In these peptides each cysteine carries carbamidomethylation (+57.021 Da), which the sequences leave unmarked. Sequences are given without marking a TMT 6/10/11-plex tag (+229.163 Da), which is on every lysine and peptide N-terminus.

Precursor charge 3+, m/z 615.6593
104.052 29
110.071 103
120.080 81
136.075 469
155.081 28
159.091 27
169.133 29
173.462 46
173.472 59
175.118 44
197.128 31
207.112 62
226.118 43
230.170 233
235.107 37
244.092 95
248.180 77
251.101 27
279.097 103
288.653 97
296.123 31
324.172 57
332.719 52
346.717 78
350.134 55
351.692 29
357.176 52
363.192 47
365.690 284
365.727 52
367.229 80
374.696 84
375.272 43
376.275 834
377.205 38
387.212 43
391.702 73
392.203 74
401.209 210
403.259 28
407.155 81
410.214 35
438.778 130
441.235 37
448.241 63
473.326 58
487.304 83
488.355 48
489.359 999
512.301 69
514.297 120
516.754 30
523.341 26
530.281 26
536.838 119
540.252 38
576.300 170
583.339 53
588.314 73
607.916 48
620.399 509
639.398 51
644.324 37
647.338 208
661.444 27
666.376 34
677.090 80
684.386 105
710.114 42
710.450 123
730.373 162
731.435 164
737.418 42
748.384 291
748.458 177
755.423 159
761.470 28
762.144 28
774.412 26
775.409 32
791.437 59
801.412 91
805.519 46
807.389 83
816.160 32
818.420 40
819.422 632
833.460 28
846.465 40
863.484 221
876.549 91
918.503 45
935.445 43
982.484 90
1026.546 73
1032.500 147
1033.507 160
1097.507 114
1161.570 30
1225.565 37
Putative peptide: M[+15.9949]AQATAYDQMLK
Probability correct: 99%
Other contenders: none
PTMs: oxidation on M1
Chemical formula: C74[13C]8H135N17[15N]2O24S2
Precursor error: -0.9 ppm
From protein: Dienelactone hydrolase domain-containing protein (CTHT_0051420, G0SDD7)
Residues: 323-334
Taxon: Chaetomium thermophilum
Precursor neutral mass: 1843.956 Da
Identified fragments:
ion	m/z
Imm-M	104.05
Imm-Y	136.08
AY-CO internal	207.11
tag ion	230.17
AY internal	235.11
DQ internal	244.09
YD-CO internal	251.10
YD internal	279.10
AYD internal	350.13
y1	376.28
b1	377.21
YDQ internal	407.16
b2	448.24
y2	489.36
b3-CH4SO	512.30
b3	576.30
b4-CH4SO	583.34
y3	620.40
b4	647.34
b5-CH4SO	684.39
b5-H2O	730.37
y4-NH3	731.44
b5	748.38
y4	748.46
b6-CH4SO	755.42
b6-H2O	801.41
b6	819.42
y5-NH3	846.47
y5	863.48
b7	982.48
y6	1026.55
b8-CH4SO	1033.51
b8	1097.51
b9-CH4SO	1161.57
b9	1225.57

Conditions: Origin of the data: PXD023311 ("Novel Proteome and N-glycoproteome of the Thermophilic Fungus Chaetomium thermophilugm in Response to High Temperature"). The specimen is from Thermochaetoides thermophila. Sample conditions: strain: CGMCC 3.17990; material: mycelium; medium: CCM medium; time: 3 days growth; temperature: 30, 50 and 55 °C mixed in one TMT set; fraction: 3. The protein sample was treated with trypsin for digestion. Instrument used: Q Exactive Plus. Fragmentation used: HCD.